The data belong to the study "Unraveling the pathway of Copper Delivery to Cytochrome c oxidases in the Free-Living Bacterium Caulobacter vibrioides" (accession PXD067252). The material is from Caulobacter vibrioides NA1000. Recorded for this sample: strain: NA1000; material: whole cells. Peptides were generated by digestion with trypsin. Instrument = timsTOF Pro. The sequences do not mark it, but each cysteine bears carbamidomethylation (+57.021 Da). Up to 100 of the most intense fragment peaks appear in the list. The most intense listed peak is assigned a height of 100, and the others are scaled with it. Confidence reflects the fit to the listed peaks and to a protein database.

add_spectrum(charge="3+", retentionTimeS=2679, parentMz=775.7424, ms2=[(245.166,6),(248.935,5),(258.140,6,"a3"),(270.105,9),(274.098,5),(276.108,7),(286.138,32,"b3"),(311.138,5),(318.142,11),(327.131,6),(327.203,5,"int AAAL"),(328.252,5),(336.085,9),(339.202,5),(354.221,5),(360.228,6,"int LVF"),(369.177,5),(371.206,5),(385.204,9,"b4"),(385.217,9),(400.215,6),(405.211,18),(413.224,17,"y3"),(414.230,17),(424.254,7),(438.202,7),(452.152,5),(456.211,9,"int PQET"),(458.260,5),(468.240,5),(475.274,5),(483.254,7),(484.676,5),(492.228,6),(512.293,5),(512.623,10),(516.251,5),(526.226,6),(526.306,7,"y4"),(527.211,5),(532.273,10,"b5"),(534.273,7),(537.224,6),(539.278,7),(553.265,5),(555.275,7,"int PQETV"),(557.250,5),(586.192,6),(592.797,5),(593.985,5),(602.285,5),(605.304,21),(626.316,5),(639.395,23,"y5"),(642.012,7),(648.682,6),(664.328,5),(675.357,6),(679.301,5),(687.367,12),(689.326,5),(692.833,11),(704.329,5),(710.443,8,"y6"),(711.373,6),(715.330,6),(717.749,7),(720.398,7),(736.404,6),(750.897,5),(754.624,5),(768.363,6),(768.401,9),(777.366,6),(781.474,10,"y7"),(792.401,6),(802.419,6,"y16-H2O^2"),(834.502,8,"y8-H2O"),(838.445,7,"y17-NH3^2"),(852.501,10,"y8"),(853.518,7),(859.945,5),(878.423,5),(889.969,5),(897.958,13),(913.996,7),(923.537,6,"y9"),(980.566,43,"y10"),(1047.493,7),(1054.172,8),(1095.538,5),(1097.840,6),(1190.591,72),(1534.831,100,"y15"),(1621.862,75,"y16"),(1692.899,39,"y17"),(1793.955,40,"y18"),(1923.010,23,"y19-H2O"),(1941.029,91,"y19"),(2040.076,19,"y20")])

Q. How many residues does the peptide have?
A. A total of 23 residues.

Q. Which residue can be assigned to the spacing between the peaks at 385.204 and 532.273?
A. The match is phenylalanine (F): gap 147.069, residue mass 147.068.

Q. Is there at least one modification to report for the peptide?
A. Nope.

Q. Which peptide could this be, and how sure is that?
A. GDLVFTASPQETVGAAAALLHTR
Probability correct: 99%

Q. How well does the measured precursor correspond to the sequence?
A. The mass error is -3.0 ppm, as the calculated m/z is 775.7448.